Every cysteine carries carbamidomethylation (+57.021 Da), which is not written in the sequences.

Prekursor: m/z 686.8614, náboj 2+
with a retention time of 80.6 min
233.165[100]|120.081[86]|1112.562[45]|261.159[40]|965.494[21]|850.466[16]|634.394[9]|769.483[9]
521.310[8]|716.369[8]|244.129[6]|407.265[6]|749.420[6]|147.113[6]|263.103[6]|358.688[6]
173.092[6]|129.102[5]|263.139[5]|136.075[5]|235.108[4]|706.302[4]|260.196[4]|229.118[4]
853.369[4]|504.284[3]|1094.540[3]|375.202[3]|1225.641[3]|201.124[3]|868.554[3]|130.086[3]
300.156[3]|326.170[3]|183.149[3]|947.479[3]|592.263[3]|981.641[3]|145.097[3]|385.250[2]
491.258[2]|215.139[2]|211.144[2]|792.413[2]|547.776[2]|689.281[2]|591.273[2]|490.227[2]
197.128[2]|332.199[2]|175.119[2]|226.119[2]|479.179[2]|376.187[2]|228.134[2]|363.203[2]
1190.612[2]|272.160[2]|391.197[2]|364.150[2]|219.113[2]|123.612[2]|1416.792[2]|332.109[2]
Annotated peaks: y1 at 147.113, y2 at 260.196, y3 at 407.265, y4 at 521.310, y5 at 634.394, y6 at 749.420, y7 at 850.466, y8 at 965.494, y9 at 1112.562, y10 at 1225.641, b2 at 261.159, y1-H2O at 129.102, y1-NH3 at 130.086, y4-NH3 at 504.284, y8-H2O at 947.479, y9-H2O++ at 547.776, a2 at 233.165, int DL-CO at 201.124, int LN at 228.134, int DL at 229.118, int FD-CO at 235.108, int FD at 263.103, int DTD at 332.109, int FDT at 364.150, int LNF at 375.202, int LFD at 376.187, int FDTD at 479.179, int DLNF at 490.227, immonium F at 120.081
Potential peptides: {"FLFDTDLNFLK": 0.99}
PTMs: none
Error: +0.6 ppm
Matched intensity: 78%
Bonds covered: 10 of 10
Protein: Carboxylesterase type B domain-containing protein (PSYICH_LOCUS2088, A0A9P0CJ15)
Species: Psylliodes chrysocephalus
Neutral mass: 1371.708 Da

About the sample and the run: The sample material stems from Psylliodes chrysocephalus. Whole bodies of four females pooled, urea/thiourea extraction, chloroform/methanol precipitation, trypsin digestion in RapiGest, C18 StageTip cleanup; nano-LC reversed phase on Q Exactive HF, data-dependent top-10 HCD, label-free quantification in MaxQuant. Sample conditions: material: whole body, adult females (pool of 4). Digestion of the proteins employed trypsin. Peptide fragmentation: HCD.